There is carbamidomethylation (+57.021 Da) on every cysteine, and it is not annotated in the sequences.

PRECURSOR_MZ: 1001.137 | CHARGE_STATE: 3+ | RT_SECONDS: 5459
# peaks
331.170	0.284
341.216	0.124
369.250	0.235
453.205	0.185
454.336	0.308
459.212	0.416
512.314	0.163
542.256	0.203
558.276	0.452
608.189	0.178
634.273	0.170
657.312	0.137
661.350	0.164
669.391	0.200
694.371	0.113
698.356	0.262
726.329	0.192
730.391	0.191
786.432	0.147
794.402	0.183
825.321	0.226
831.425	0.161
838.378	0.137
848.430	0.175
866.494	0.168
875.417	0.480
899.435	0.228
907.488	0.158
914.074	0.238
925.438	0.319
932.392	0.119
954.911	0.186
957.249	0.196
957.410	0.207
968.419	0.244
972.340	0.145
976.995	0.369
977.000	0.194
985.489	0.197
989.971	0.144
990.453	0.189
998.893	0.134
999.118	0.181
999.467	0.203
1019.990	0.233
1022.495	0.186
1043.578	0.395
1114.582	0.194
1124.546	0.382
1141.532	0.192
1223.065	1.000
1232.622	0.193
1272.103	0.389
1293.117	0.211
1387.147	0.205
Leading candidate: DITEVYNEVSTLFEDHSDLLEEFTR [0.90]
PTMs: none
Elemental formula: C132H197N31O49
Calculated monoisotopic mass: 3000.3876 Da
Explained intensity: 15%
Bond coverage: 6 of 24
Assignments: b4 = 459.212 | b5 = 558.276 | y6 = 794.402 | y7 = 907.488 | b17 2+ = 990.453 | y21 2+ = 1272.103 | y23 2+ = 1387.147

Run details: The sample comes from Arabidopsis thaliana. The sample: extract: IgG bead affinity purification, in-gel tryptic digest. The peptides come from proteins digested with trypsin. These spectra were measured on maXis.